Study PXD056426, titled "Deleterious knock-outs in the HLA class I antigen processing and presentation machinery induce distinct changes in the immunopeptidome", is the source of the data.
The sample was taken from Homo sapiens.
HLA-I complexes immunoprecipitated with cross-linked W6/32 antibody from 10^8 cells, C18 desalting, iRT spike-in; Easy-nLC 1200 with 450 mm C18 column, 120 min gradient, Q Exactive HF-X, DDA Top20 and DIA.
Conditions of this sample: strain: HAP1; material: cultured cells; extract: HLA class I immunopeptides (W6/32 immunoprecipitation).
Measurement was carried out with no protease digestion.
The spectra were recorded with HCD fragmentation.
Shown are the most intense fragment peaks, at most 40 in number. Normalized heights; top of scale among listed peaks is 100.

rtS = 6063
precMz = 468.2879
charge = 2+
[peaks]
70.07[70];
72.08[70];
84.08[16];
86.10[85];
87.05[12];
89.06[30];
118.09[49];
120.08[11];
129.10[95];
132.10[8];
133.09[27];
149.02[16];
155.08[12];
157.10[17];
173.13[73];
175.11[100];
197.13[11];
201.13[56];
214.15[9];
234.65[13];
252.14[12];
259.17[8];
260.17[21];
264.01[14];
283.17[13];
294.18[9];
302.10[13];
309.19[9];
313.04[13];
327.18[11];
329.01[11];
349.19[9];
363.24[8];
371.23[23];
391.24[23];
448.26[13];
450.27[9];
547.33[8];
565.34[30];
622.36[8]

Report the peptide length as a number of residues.
The peptide is 10 residues long.

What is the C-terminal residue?
Valine (V).

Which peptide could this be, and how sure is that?
SLLGPPPVGV (near certain)

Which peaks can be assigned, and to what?
mz,ion
70.07,immonium P
72.08,immonium V
86.10,immonium L/I
118.09,y1
155.08,internal GP
157.10,y2-H2O
173.13,a2
175.11,y2
197.13,internal PV
201.13,b2
252.14,internal GPP
294.18,internal PPV
349.19,internal GPPP
371.23,b4
391.24,internal PPPV
448.26,internal PPPVG
450.27,b5-H2O
547.33,b6-H2O
565.34,b6
622.36,y7

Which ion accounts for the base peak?
Identity of m/z 175.11: y2 - the last 2 residues (GV), charge 1+.

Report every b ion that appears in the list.
b2, b4 and b6.